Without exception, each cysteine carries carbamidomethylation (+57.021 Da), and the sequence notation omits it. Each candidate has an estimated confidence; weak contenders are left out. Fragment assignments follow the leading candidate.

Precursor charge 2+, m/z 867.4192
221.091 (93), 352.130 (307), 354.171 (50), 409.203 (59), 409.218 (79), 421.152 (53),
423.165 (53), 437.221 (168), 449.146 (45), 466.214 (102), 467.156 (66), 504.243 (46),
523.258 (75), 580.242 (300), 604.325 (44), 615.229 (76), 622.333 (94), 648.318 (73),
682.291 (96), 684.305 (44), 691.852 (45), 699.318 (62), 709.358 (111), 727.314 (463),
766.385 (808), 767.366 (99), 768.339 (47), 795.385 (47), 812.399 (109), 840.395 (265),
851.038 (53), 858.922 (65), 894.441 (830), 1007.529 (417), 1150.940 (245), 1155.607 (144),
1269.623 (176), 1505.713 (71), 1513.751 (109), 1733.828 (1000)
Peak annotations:
* 409.22 = y3
* 523.26 = y4
* 622.33 = y5
* 709.36 = y6
* 766.39 = y7
* 894.44 = y8
* 1007.53 = y9
* 1269.62 = y11
* 691.85 = y12++
* 1513.75 = y13
* 221.09 = b2
* 352.13 = b3
* 580.24 = b5
* 727.31 = b6
* 840.40 = b7
* 699.32 = a6
* 812.40 = a7
* 858.92 = prec-NH3++
* 1733.83 = prec
* 504.24 = DFIQ internal
Leading candidate: YGMIDFIQGSVNYAR
Conf.: confident, 99%
Explained intensity: 77% | Bonds covered: 11 of 14 | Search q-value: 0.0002 | Protein match: TonB-dependent outer membrane receptor ChvT (chvT, A0A0H3CCA6)

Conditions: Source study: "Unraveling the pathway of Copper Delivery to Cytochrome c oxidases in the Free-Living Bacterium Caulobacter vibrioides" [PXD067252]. The sample analysed here came from Caulobacter vibrioides NA1000. The sample: strain: NA1000; material: whole cells. Digestion enzyme: trypsin. Instrument of acquisition: timsTOF Pro.